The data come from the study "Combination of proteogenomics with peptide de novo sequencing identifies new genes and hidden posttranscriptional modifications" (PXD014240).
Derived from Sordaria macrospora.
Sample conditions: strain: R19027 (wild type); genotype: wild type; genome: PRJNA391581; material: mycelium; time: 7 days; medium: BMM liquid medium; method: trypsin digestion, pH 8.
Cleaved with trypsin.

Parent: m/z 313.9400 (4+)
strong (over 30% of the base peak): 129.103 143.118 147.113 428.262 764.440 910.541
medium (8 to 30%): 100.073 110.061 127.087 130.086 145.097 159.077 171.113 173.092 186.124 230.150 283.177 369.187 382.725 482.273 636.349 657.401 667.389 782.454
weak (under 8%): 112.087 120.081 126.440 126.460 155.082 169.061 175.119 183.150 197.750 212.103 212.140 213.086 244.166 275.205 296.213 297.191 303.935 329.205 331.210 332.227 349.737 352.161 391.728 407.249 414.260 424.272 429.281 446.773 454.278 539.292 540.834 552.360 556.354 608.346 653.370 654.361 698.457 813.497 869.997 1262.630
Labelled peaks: 147.113 = y1, 275.205 = y2, 332.227 = y3, 429.281 = y4, 698.457 = y6, 349.737 = y6(2+), 813.497 = y7, 407.249 = y7(2+), 910.541 = y8, 540.834 = y10(2+), 173.092 = b2, 129.103 = y1-18, 130.086 = y1-17, 446.773 = y8-18(2+), 155.082 = b2-18, 212.103 = b3-18, 145.097 = a2, 283.177 = internal-PGK, 369.187 = internal-PDR, 482.273 = internal-IPDR, 636.349 = internal-PDRLPG, 112.087 = R-17 immonium
Leading candidate: ATGIPDRLPGKK - 99%
Chemical formula: C55H97N17O16; Mass error: +0.8 ppm; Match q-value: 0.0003; Precursor neutral mass: 1251.731 Da; Order not shown by the fragments: A1-T2, G3-I4, R7-L8